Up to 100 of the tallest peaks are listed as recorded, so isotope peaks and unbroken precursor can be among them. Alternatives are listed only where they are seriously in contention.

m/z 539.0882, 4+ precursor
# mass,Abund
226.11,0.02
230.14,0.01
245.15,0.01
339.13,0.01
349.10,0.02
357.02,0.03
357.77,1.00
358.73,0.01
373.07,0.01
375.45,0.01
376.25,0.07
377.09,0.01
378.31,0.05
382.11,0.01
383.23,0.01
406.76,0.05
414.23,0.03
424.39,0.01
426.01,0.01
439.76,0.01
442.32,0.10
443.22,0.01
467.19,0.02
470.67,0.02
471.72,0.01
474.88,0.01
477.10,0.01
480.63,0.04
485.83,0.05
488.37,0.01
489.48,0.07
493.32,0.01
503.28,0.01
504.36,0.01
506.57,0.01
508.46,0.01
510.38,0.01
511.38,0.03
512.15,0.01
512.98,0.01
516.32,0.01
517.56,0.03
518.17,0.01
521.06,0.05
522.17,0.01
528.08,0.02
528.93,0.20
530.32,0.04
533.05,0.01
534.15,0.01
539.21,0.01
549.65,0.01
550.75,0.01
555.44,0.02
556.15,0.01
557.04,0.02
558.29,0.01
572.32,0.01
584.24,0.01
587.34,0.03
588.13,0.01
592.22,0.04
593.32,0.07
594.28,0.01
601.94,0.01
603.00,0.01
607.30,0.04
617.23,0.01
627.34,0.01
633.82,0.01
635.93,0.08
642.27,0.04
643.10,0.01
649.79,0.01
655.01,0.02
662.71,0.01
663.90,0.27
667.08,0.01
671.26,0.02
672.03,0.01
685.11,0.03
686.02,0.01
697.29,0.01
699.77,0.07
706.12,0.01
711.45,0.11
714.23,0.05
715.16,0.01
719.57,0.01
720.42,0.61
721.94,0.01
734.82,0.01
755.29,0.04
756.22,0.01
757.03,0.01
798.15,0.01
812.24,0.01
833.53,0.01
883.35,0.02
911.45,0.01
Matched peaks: {"376.25": "y1 +K(tmt)", "714.23": "y4 +PQL", "357.77": "y4(2+)", "414.23": "y5(2+) +I", "592.22": "y8(2+) +QDL", "635.93": "y9(2+) +S", "671.26": "y10(2+) +A", "699.77": "y11(2+) +G", "642.27": "b4", "755.29": "b5 +I", "442.32": "b7(2+) +GA", "485.83": "b8(2+) +S", "607.30": "b10(2+) +QD", "663.90": "b11(2+) +L", "720.42": "b12(2+) +I", "711.45": "b12-H2O(2+)", "377.09": "y1+i", "643.10": "b4+i", "715.16": "y4+i", "756.22": "b5+i"}
Best candidate: (tmt)-VSILIGASQDLIPQLK(tmt)
Assignment confidence: high
Other candidates: nothing close
PTMs: a TMT 6/10/11-plex tag on the N-terminus and a TMT 6/10/11-plex tag on K16
Molecular formula: C93[13C]8H175N21[15N]2O27
Monoisotopic mass: 2152.3237 Da
Intensity explained: 67%
Backbone bonds with an ion: 9 of 15
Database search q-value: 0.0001
Organism: Mus musculus
Measured neutral mass: 2152.324 Da
Residues whose order the peaks leave open: V1-L4, Q9-D10, P13-L15

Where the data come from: The sample was taken from Mus musculus. Proteins were cut into peptides with trypsin. Fragmented using CID. Fragment tolerance: 0.5 m/z.